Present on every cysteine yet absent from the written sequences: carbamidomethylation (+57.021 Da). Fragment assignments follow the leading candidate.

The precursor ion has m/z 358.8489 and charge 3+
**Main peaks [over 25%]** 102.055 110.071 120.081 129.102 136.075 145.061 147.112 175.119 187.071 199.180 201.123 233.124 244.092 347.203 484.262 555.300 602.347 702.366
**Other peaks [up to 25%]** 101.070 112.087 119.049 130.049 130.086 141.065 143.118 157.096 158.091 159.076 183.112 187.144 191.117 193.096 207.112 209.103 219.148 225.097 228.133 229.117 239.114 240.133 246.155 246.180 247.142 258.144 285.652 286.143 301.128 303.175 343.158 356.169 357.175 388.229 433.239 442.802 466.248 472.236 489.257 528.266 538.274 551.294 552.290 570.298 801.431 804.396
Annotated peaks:
  175.119 y1 +R
  246.155 y2 +A
  347.203 y3 +T
  484.262 y4 +H
  555.300 y5 +A
  702.366 y6 +F
  801.431 y7 +V
  145.061 b2 +SG
  158.091 y1-NH3
  466.248 y4-H2O
  538.274 y5-NH3
  159.076 GE-CO internal
  187.071 GE internal
  201.123 EV-CO internal
  209.103 AH internal
  219.148 VF-CO internal
  229.117 EV internal
  239.114 HT internal
  247.142 VF internal
  356.169 FAH internal
  102.055 E immonium
  110.071 H immonium
  112.087 R-NH3 immonium
  120.081 F immonium
Putative IDs:
1. SGEVFAHTAR, 99%
PTMs: none
Calculated mass: 1073.5254 Da
Precursor mass error: -0.5 ppm
Matched intensity: 54%
Backbone bonds with an ion: 8 of 9
Source protein: Uncharacterized protein (HMPREF9195_01285, A0AA87NTA3)

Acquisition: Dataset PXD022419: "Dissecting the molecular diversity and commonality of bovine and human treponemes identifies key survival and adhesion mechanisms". Sample details: material: cell pellet. The proteins underwent trypsin digestion. The instrument in this experiment was Q Exactive.